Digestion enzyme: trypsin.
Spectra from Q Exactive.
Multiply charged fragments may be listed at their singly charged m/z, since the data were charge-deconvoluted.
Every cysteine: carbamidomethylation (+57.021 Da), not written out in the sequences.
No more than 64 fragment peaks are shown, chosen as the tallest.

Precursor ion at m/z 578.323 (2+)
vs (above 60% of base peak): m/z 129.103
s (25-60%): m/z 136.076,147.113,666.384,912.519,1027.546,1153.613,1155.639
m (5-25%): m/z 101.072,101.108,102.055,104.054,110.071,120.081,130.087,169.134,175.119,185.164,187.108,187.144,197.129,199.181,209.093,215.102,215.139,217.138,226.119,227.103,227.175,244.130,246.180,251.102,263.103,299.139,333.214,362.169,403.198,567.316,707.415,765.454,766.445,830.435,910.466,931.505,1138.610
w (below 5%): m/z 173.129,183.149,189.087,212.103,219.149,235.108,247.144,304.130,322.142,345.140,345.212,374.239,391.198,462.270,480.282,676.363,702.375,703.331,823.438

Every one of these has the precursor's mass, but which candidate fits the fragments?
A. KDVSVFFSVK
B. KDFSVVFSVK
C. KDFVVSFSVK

Option: C; peptide: KDFVVSFSVK.

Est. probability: 0.99
Peaks accounted for: 101.11 = a1 | 120.08 = imm. F | 129.10 = y1-H2O | 130.09 = y1-NH3 | 147.11 = y1 | 226.12 = b2-H2O | 227.10 = b2-NH3 | 244.13 = b2 | 246.18 = y2 | 304.13 = internal-SFS-H2O | 322.14 = internal-SFS | 333.21 = y3 | 362.17 = internal-DFV | 391.20 = b3 | 462.27 = y4-H2O | 480.28 = y4 | 567.32 = y5 | 666.38 = y6 | 676.36 = b6 | 765.45 = y7 | 823.44 = b7 | 910.47 = b8 | 912.52 = y8 | 1027.55 = y9 | 1155.64 = parent